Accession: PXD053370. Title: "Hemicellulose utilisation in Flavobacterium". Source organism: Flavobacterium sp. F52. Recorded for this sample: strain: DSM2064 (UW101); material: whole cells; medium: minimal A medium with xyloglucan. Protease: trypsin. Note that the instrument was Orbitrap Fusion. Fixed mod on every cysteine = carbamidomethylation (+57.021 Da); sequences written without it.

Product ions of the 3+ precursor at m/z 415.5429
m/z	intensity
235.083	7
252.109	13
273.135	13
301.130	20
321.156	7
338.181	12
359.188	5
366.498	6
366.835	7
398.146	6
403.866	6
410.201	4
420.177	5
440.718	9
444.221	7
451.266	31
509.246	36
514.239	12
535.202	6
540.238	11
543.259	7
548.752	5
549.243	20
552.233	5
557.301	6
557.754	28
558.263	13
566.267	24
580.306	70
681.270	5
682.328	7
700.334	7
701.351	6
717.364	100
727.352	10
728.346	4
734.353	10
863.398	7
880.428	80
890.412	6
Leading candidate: INHYHELYR - firm
Mods: none
Chemical formula: C57H81N17O15
Share of listed intensity explained: 73%
Cleavages seen: 7 of 8
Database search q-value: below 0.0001
Measured neutral mass: 1243.607 Da
Marked peaks: internal NH (252.109), internal HY-28 (273.135), internal HY (301.130), y(2)-17 (321.156), y(2) (338.181), y(5)^2+ (359.188), y(6)^2+ (440.718), y(3) (451.266), y(7)^2+ (509.246), internal NHYH (552.233), y(8)-17^2+ (557.754), y(8)^2+ (566.267), y(4) (580.306), y(5)-17 (700.334), y(5) (717.364), y(6)-17 (863.398), y(6) (880.428), b(7)-17 (890.412)